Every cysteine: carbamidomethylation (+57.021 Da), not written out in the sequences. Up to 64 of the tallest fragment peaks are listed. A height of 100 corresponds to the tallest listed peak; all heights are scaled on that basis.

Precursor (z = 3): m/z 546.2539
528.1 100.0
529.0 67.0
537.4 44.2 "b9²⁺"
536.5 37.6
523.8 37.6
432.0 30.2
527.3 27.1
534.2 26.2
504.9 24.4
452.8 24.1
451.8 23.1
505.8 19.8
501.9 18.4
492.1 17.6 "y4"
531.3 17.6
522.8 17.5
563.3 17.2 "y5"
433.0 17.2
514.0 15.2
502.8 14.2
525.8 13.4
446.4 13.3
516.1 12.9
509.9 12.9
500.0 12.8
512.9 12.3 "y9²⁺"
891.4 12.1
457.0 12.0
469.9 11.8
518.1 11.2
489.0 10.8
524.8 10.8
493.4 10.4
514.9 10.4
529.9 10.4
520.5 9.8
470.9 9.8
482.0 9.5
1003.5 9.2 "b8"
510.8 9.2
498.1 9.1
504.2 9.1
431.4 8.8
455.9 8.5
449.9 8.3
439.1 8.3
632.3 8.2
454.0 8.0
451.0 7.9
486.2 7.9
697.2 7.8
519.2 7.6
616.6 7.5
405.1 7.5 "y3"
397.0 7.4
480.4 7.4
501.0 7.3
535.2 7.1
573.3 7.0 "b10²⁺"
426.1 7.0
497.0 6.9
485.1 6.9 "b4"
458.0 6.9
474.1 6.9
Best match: LLEEQTCEAASETR
Match confidence: 90%
PTMs: only the fixed ones
Chemical formula: C65H109N19O28S
Calculated monoisotopic mass: 1635.7410 Da
Error: -0.7 ppm
Intensity explained: 12%
Backbone bonds with an ion: 6 of 13
Species: Mus musculus
Precursor neutral mass: 1635.740 Da
Residues whose order the peaks leave open: L1-E4, T6-E8, E12-R14

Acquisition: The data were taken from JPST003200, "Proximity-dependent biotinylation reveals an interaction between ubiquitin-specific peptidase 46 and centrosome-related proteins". Biological source: Mus musculus. Recorded for this sample: strain: Neuro2a; material: cells; treatment: biotin; extract: streptavidin pull-down, SDS-PAGE gel slice, in-gel trypsin digest; method: nanoLC C18, LTQ-Orbitrap Velos Pro, data-dependent CID. The proteins underwent trypsin digestion. Expect fragment mass errors of up to 0.5 m/z.